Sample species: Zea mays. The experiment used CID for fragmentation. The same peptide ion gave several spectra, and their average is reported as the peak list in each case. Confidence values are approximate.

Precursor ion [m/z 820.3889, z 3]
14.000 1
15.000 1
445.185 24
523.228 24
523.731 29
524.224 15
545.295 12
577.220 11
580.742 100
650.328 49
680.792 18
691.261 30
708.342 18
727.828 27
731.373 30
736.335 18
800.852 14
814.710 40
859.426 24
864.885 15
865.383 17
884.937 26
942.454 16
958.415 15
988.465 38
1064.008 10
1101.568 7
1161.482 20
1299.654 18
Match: HAC[Carbamidomethyl]AHNPTGVDPTIEQWEQIR
Certainty: 0.99
Could also be: -
Molecular formula: C105H159N33O34S | Calculated monoisotopic mass: 2458.1448 Da | Backbone bonds with an ion: 10 of 20
Ions assigned:
14.000 1 ?
15.000 1 ?
445.185 24 b8^2
523.228 24 b10^2
523.731 29 b10^2 M+1
524.224 15 b10^2 M+2
545.295 12 y4
577.220 11 b5
580.742 100 b11^2
650.328 49 y10^2
680.792 18 ?
691.261 30 b6
708.342 18 ?
727.828 27 b14-17^2
731.373 30 y5
736.335 18 b14^2
800.852 14 b15^2
814.710 40 precursor-17^3
859.426 24 y6
864.885 15 b16^2
865.383 17 b16^2 M+1
884.937 26 y15^2
942.454 16 ?
958.415 15 ?
988.465 38 y7
1064.008 10 ?
1101.568 7 y8
1161.482 20 ?
1299.654 18 y10